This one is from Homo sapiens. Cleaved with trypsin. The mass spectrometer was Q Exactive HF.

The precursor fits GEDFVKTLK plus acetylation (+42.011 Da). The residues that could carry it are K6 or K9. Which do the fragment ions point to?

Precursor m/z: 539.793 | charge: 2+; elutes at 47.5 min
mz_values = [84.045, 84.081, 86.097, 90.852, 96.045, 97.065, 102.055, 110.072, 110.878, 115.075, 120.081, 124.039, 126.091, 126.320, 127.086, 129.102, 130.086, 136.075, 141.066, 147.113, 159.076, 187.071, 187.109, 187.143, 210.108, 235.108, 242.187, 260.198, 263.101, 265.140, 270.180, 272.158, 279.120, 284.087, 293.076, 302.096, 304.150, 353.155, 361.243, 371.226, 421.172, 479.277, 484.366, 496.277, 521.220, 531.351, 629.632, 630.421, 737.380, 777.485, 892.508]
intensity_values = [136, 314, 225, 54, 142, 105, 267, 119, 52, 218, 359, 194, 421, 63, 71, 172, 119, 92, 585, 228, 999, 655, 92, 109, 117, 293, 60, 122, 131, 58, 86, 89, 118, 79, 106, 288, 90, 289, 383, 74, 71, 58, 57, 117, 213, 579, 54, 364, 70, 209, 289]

The site turns out to be K6: GEDFVK[+42.0106]TLK. K6 accounts for y1 at 147.113, y2 at 260.198 and y3 at 361.243, which K9 cannot do.

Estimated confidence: confident
Explained peaks:
m/z 84.045: immonium E-H2O
m/z 84.081: immonium K-NH3
m/z 86.097: immonium L/I
m/z 102.055: immonium E
m/z 120.081: immonium F
m/z 126.091: immonium K(ac)-NH3
m/z 129.102: y1-H2O
m/z 130.086: y1-NH3
m/z 147.113: y1
m/z 159.076: a2
m/z 187.071: b2
m/z 235.108: int(DF-CO)
m/z 242.187: y2-H2O
m/z 260.198: y2
m/z 263.101: int(DF)
m/z 270.180: int(VK[+42.0106])
m/z 272.158: int(K[+42.0106]T)
m/z 284.087: b3-H2O
m/z 302.096: b3
m/z 361.243: y3
m/z 371.226: int(VK[+42.0106]T)
m/z 531.351: y4
m/z 630.421: y5
m/z 777.485: y6
m/z 892.508: y7